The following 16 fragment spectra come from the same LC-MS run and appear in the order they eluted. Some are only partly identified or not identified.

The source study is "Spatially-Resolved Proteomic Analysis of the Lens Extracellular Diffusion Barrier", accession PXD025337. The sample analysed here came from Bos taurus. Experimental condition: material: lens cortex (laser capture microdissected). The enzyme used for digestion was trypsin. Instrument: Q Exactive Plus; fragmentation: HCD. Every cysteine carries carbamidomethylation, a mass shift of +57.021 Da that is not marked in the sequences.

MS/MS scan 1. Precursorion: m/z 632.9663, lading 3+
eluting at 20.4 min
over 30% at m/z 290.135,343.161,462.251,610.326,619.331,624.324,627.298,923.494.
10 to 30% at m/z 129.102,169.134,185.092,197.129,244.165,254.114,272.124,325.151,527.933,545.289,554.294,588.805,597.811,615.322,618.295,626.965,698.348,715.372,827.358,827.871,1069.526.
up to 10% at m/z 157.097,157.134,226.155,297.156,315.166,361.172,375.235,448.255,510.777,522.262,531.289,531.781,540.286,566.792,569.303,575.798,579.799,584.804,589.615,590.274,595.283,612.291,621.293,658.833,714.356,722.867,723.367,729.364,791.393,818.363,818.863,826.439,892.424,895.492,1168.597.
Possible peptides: unassigned
Observed mass: 1895.877 Da

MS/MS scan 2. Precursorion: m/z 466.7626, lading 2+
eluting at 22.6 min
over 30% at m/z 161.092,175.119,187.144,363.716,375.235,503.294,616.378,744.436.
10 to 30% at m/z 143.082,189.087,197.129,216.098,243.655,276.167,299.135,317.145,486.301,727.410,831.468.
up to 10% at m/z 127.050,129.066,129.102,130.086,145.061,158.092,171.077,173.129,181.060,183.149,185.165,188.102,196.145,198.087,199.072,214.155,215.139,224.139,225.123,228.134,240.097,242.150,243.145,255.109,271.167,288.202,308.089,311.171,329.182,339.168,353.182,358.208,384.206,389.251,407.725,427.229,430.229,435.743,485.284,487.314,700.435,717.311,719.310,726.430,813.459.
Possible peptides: unassigned
Observed mass: 931.511 Da

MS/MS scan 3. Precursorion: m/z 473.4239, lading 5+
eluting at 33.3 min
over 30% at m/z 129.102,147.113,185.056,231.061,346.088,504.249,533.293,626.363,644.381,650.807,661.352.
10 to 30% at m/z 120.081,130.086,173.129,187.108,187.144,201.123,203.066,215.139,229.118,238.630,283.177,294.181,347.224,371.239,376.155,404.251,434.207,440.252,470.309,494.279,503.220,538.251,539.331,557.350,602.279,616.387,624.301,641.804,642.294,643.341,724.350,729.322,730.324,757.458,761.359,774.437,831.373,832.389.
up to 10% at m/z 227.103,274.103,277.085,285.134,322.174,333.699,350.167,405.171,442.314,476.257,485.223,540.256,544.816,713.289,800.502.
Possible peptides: no reliable match
Observed mass: 2362.083 Da

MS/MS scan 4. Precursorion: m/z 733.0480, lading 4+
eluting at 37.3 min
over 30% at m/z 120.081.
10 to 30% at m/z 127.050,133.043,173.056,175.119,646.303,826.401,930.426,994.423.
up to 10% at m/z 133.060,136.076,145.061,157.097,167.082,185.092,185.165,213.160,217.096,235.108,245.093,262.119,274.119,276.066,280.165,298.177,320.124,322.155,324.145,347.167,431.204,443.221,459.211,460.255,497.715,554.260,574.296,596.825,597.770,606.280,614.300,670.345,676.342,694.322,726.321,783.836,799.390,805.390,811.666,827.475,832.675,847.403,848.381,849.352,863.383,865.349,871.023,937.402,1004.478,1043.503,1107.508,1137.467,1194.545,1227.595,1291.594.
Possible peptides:
  GDFNGQM(ox)HETTEDCPSIMEQFHM(ox)R - 98%
Share of listed intensity explained: 68%; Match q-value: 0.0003; From protein: Gamma-crystallin S (CRYGS, P06504); Taxon: Bos taurus; Observed mass: 2928.163 Da
Fragment ions: immonium F at 120.08, y10++ at 646.30, y7+ at 994.42, b2+ at 173.06, y7-CH4SO+ at 930.43, y1+ at 175.12, immonium C(cam) at 133.04, y6+ at 863.38, y10-CH4SO++ at 614.30, y10+ at 1291.59, y7++ at 497.72, internal-FN at 262.12, y4+ at 606.28, y11++ at 726.32, y2+ at 322.16, y3+ at 459.21, a2+ at 145.06, internal-PS at 185.09, internal-PS-H2O at 167.08, y10-CH4SO+ at 1227.60, y20+++ at 832.68, y6-CH4SO+ at 799.39, internal-PS-CO at 157.10, y8+ at 1107.51, y10+++ at 431.20, y9+ at 1194.55, y9++ at 597.77, y5-CH4SO+ at 670.35, b3+ at 320.12, y8-CH4SO+ at 1043.50, internal-PSI-H2O at 280.17, internal-DC at 276.07, y12++ at 783.84, y8++ at 554.26, internal-PSI at 298.18

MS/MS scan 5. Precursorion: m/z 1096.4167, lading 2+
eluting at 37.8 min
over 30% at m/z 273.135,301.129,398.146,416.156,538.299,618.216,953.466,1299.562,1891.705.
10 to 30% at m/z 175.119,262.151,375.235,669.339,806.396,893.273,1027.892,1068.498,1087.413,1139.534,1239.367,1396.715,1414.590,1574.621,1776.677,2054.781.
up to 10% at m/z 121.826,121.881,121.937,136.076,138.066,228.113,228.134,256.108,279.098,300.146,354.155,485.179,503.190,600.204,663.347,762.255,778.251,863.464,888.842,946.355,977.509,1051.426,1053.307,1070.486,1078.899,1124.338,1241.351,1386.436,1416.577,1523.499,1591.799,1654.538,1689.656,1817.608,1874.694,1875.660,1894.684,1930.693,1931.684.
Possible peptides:
  HYDSDCDCADFHMYLSR - 99%
Share of listed intensity explained: 87%; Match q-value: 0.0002; From protein: Gamma-crystallin S (CRYGS, P06504); Taxon: Bos taurus; Observed mass: 2190.819 Da
Fragment ions: b2+ at 301.13, a2+ at 273.14, y7+ at 953.47, y15+ at 1891.71, y10+ at 1299.56, y4+ at 538.30, b3-H2O+ at 398.15, b5+ at 618.22, b3+ at 416.16, y5+ at 669.34, y12+ at 1574.62, y6+ at 806.40, y14+ at 1776.68, b7+ at 893.27, b10+ at 1239.37, y3+ at 375.24, y2+ at 262.15, p-H2O++ at 1087.41, y1+ at 175.12, y16++ at 1027.89, y8+ at 1068.50, y16+ at 2054.78, y9+ at 1139.53, y11+ at 1414.59, b12+ at 1523.50, b11+ at 1386.44, y15++ at 946.36, y13+ at 1689.66, b13+ at 1654.54, b4+ at 503.19, y15-NH3+ at 1874.69, b6+ at 778.25, y14++ at 888.84, immonium Y at 136.08, b5-H2O+ at 600.20, b15+ M+1 at 1931.68, b8+ at 1053.31, b9+ at 1124.34, b14+ at 1817.61, b4-H2O+ at 485.18, internal-YD at 279.10, b12++ at 762.26, b15+ at 1930.69

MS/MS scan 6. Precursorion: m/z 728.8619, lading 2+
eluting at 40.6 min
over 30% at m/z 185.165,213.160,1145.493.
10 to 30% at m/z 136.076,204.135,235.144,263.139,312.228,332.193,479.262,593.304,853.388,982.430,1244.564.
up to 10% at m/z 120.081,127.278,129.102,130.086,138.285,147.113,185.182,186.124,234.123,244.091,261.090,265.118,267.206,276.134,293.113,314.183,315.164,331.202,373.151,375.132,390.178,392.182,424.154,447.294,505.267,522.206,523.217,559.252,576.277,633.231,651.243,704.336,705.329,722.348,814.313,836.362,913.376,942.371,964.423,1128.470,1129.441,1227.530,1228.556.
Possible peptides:
  VIVYEMENFQGK - 99%
Share of listed intensity explained: 95%; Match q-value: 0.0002; From protein: Beta-crystallin B3 (CRYBB3, P19141); Taxon: Bos taurus; Observed mass: 1455.709 Da
Fragment ions: b2+ at 213.16, a2+ at 185.17, y9+ at 1145.49, y10+ at 1244.56, y8+ at 982.43, internal-VY-CO at 235.14, y7+ at 853.39, immonium Y at 136.08, b3+ at 312.23, y5+ at 593.30, internal-VY at 263.14, y2+ at 204.14, y4+ at 479.26, y3+ at 332.19, internal-VYE at 392.18, y6+ at 722.35, internal-YE at 293.11, y3-NH3+ at 315.16, y3-H2O+ at 314.18, y8-H2O+ at 964.42, y1-H2O+ at 129.10, internal-YE-CO at 265.12, immonium F at 120.08, y5-NH3+ at 576.28, internal-YEM at 424.15, y6-H2O+ at 704.34, internal-MENF at 522.21, y10-NH3+ at 1227.53, internal-EM at 261.09, y1+ at 147.11, y7-NH3+ at 836.36, y9-NH3+ at 1128.47, internal-FQ at 276.13, internal-MEN at 375.13, internal-NFQ at 390.18, y1-NH3+ at 130.09, y2-H2O+ at 186.12, internal-IVYE at 505.27, internal-EN at 244.09

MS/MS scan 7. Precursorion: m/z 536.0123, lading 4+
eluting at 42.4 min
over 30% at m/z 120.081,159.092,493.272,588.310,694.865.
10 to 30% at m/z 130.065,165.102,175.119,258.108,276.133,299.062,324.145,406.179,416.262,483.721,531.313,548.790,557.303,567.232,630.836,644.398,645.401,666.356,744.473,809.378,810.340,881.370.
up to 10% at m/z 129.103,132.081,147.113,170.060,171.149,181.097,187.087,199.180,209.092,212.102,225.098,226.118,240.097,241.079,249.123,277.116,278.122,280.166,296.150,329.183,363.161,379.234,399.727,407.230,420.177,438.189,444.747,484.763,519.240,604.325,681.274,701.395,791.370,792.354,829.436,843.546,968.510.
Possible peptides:
  HWNEWGAFQPQMQAVRR - 99%
Share of listed intensity explained: 55%; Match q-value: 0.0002; From protein: Beta-crystallin B1 (CRYBB1, P07318); Taxon: Bos taurus; Observed mass: 2140.020 Da
Fragment ions: y8++ at 493.27, immonium F at 120.08, immonium W at 159.09, y12++ at 694.87, y10++ at 630.84, b4+ at 567.23, y1+ at 175.12, y9-NH3++ at 548.79, b6+ at 810.34, b2+ at 324.15, b7+ at 881.37, y9++ at 557.30, internal-FQ at 276.13, y11++ at 666.36, internal-QP at 226.12, b3-H2O+ at 420.18, y8-NH3+ at 968.51, b3+ at 438.19, a2+ at 296.15, y8-NH3++ at 484.76, y7++ at 444.75, y8+++ at 329.18

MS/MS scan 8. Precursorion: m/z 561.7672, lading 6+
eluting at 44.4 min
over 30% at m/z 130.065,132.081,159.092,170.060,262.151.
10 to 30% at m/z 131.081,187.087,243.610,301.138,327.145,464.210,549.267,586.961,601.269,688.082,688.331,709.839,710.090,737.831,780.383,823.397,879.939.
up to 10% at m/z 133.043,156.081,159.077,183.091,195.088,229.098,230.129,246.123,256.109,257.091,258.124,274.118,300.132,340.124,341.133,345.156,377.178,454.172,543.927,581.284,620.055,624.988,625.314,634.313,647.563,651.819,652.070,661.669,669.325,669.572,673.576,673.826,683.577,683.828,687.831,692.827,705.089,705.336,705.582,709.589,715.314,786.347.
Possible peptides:
  WSAWSGSAGHHSDQLLSFRPVLCANHSDSR - 90%
Share of listed intensity explained: 50%; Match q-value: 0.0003; From protein: Beta-crystallin A2 (CRYBA2, P26444); Taxon: Bos taurus; Observed mass: 3364.560 Da
Fragment ions: immonium W at 159.09, y2+ at 262.15, y4+ at 464.21, y14+++ at 549.27, y15+++ at 586.96, y14++ at 823.40, y5++ at 301.14, internal-SA-CO at 131.08, y5+ at 601.27, y20+++ at 780.38, y15++ at 879.94, b3-H2O+ at 327.15, y6+ at 715.31, internal-GH at 195.09, b2+ at 274.12, internal-AW-CO at 230.13, y3+ at 377.18, internal-SA at 159.08, b3+ at 345.16, a2+ at 246.12, b2-H2O+ at 256.11, y7+ at 786.35, internal-HSD at 340.12, internal-AW at 258.12, immonium C(cam) at 133.04

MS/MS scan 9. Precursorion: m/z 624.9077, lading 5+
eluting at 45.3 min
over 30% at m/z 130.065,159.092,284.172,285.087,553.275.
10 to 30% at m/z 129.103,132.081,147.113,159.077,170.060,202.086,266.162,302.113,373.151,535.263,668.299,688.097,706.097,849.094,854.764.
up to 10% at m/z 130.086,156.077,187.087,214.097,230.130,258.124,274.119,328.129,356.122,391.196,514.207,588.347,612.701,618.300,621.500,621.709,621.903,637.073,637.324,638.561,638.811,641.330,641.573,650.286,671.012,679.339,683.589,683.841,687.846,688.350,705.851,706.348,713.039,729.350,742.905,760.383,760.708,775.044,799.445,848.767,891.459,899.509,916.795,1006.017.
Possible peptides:
  WDAWSNSHHSDSLLSLRPLHIDGPDHK - 90%
Share of listed intensity explained: 49%; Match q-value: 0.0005; From protein: Beta-crystallin B3 (CRYBB3, P19141); Taxon: Bos taurus; Observed mass: 3119.502 Da
Fragment ions: immonium W at 159.09, y2+ at 284.17, y5+ at 553.28, b2+ at 302.11, y6+ at 668.30, y23+++ at 854.76, y2-H2O+ at 266.16, y1-H2O+ at 129.10, y5-H2O+ at 535.26, b3+ at 373.15, y1+ at 147.11, internal-AW-CO at 230.13, y6-H2O+ at 650.29, internal-AW at 258.12, y1-NH3+ at 130.09, y16++ at 899.51, y13++ at 742.91, y24+++ at 916.80, y14++ at 799.45, p-NH3^5 at 621.50, y7++ at 391.20, y19+++ at 713.04, a2+ at 274.12

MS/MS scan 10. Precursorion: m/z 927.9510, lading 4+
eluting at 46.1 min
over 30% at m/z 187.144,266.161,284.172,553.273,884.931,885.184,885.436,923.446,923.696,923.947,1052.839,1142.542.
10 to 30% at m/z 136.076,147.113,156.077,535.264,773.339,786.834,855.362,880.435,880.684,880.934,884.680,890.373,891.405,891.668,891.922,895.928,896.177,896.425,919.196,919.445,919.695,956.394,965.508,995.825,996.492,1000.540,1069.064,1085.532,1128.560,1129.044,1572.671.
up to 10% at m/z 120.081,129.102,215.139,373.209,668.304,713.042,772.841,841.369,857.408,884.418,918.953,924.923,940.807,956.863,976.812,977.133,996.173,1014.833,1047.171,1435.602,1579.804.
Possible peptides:
  GDYPRWDAWSNSHHSDSLLSLRPLHIDGPDHK - 90%
Share of listed intensity explained: 63%; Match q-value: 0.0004; From protein: Beta-crystallin B3 (CRYBB3, P19141); Taxon: Bos taurus; Observed mass: 3707.775 Da
Fragment ions: p-NH3++++ M+1 at 923.95, p-NH3++++ at 923.70, y2+ at 284.17, y30++++ M+1 at 885.18, y5+ at 553.27, y30++++ M+2 at 885.44, p-H2O++++ at 923.45, b27+++ at 1052.84, b30+++ at 1142.54, y30++++ at 884.93, y2-H2O+ at 266.16, y19++ at 1069.06, y18++ at 1000.54, b14++ at 855.36, b7+ at 890.37, b13++ at 786.83, y5-H2O+ at 535.26, y1+ at 147.11, b13+ at 1572.67, b16++ at 956.39, immonium Y at 136.08, y1-H2O+ at 129.10, b25+++ at 976.81, b12+ at 1435.60, y19+++ at 713.04, y6+ at 668.30

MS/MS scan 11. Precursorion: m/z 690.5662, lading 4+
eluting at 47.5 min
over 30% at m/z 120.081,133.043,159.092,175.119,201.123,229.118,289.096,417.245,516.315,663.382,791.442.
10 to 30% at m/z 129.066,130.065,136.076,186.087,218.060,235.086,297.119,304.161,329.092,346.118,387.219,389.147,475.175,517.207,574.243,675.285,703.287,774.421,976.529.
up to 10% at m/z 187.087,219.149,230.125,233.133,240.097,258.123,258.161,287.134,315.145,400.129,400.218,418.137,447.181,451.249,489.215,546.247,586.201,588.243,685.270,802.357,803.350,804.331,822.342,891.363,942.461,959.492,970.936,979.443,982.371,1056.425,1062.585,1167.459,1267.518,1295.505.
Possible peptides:
  VECGAWVGYEHTSFCGQQFVLER - 99%
Share of listed intensity explained: 81%; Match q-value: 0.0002; From protein: Beta-crystallin A3 (CRYBA1, P11843); Taxon: Bos taurus; Observed mass: 2758.236 Da
Fragment ions: y5+ at 663.38, y4+ at 516.32, y3+ at 417.25, y6+ at 791.44, immonium F at 120.08, a2+ at 201.12, internal-CGA at 289.10, b2+ at 229.12, immonium C(cam) at 133.04, immonium W at 159.09, y1+ at 175.12, b6+ at 703.29, y2+ at 304.16, internal-GQ at 186.09, y6-NH3+ at 774.42, internal-CG at 218.06, y6-H2O++ at 387.22, internal-CGAW at 475.18, b5+ at 517.21, internal-GA at 129.07, immonium Y at 136.08, b3+ at 389.15, internal-CGQ at 346.12, y8+ at 976.53, internal-GAW at 315.15, y16++ at 979.44, b7+ at 802.36, y16-NH3++ at 970.94, internal-AW at 258.12, y8-NH3+ at 959.49, a5+ at 489.22, b14-H2O++ at 803.35, b6-H2O+ at 685.27, internal-ECGA at 418.14, y7-H2O++ at 451.25, y2-NH3+ at 287.13, y3-NH3+ at 400.22

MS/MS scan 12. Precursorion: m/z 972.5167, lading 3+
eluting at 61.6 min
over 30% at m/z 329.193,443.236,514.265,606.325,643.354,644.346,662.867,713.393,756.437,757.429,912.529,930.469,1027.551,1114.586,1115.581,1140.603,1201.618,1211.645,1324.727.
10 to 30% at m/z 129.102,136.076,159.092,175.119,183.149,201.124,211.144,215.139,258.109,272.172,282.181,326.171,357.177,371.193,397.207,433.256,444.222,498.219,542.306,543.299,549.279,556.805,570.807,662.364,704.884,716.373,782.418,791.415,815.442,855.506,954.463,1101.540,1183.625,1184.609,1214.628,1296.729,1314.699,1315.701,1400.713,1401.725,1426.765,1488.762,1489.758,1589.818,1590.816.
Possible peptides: no peptide assigned
Observed mass: 2914.528 Da
Several fragments fit a peptide of similar m/z: YRIPADVDPLAITSSLSSDGVLTVNGPR, 3+, precursor 971.85. Ions: y1+ at 175.12, y2+ at 272.17, y3+ at 329.19, b3+ at 433.26, y4+ at 443.24, y5+ at 542.31, y6+ at 643.35, b6+ at 716.37, y7+ at 756.44, b7+ at 815.44, y8+ at 855.51, y9+ at 912.53, b8+ at 930.47, y10+ at 1027.55, y11+ at 1114.59, b10+ at 1140.60, y12+ at 1201.62, b11+ at 1211.65, y13+ at 1314.70, b12+ at 1324.73, y14+ at 1401.73, y15+ at 1488.76, y16+ at 1589.82

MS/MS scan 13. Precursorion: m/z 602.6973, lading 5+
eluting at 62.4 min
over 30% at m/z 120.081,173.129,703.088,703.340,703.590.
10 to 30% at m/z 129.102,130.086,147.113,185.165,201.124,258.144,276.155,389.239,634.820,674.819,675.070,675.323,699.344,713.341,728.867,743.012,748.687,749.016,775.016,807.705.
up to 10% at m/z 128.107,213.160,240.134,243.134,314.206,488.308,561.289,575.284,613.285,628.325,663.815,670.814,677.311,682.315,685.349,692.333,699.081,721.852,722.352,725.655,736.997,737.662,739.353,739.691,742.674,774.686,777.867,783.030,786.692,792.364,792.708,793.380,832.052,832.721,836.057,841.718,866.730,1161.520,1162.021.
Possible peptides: none found
Observed mass: 3008.450 Da

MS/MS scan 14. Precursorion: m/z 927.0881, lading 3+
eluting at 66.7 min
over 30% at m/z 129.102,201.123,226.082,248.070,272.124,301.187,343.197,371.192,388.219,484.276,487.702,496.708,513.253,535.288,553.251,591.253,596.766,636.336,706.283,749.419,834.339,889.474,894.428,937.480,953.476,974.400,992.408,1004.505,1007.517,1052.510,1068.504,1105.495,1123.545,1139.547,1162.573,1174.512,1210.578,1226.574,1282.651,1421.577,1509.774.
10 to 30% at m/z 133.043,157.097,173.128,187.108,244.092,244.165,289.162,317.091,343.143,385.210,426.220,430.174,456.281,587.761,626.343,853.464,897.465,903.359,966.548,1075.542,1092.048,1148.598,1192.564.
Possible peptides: no reliable match
Observed mass: 2778.242 Da
Several fragments fit a peptide of similar m/z: GVDVIIEM(ox)LANVNLSNDLNLLSHGGR, 3+, precursor 927.15. Ions: b2+ at 157.10, b3+ at 272.12, y3+ at 289.16, b4+ at 371.19, y4+ at 426.22, b5+ at 484.28, y5+ at 513.25, y8+ at 853.46, y9+ at 966.55, y12+ at 1282.65, y14+ at 1509.77

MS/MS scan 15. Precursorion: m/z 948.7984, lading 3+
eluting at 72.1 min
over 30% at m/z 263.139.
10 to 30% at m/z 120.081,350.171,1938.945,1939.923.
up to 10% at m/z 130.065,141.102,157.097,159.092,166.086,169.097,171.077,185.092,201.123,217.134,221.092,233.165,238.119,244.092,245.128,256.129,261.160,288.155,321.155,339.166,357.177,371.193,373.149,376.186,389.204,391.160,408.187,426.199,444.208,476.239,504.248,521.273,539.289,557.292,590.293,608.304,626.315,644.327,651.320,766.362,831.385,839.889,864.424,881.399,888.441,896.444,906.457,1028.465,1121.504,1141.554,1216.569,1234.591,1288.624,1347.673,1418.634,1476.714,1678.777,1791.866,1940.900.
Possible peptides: no confident match
Observed mass: 2843.373 Da

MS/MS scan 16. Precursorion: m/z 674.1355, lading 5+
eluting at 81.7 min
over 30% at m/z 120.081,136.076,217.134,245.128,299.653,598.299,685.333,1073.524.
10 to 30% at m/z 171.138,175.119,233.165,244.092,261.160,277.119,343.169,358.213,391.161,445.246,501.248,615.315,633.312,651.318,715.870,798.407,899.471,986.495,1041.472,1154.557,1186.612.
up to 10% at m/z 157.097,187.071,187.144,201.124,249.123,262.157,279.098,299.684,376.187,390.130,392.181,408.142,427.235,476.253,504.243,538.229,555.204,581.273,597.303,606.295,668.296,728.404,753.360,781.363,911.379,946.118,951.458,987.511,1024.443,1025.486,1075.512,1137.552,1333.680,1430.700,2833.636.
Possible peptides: no peptide assigned
Observed mass: 3365.641 Da